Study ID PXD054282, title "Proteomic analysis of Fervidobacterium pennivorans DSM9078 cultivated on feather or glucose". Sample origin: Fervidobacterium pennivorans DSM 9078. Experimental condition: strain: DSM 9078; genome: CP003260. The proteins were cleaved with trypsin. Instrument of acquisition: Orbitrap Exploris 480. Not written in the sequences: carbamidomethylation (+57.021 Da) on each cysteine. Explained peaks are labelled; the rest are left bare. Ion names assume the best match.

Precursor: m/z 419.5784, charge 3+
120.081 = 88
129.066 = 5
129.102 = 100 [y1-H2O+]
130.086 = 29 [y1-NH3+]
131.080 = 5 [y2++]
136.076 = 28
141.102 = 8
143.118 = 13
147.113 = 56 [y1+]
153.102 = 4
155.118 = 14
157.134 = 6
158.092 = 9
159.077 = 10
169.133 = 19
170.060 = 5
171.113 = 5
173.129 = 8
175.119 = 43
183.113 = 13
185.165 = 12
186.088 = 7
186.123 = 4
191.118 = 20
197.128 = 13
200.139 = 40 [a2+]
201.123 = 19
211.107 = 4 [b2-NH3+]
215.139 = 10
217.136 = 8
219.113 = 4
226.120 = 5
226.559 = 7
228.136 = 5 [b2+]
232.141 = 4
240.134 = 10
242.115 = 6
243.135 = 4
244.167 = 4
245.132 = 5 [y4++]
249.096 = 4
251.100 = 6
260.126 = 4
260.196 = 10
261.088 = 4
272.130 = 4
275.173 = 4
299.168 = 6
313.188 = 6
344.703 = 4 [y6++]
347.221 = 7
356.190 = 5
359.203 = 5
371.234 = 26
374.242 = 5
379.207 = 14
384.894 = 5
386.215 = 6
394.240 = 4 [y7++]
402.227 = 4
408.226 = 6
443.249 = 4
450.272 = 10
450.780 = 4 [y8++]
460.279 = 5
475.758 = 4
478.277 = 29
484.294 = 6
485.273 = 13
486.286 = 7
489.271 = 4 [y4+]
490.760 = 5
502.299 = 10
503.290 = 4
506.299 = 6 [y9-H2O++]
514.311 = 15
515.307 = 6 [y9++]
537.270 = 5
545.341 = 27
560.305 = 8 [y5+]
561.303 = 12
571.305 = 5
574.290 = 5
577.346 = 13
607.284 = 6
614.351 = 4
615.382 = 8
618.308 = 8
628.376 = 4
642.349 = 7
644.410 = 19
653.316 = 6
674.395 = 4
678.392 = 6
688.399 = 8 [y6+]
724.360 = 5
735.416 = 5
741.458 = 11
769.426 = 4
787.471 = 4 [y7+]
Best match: NIELVKAEVNK
Match probability: 99%
Elemental formula: C55H97N15O18
Calculated monoisotopic mass: 1255.7136 Da
Explained intensity: 26%
Stretches of unproven order: N1-I2, E8-V9
Likely interfering peptide: TGTVVFGR [z=2] - b2+ 159.077, y1+ 175.119, y2+ 232.141, b3+ 260.126, y3+ 379.207, y4+ 478.277, y5+ 577.346, y6+ 678.392, y7+ 735.416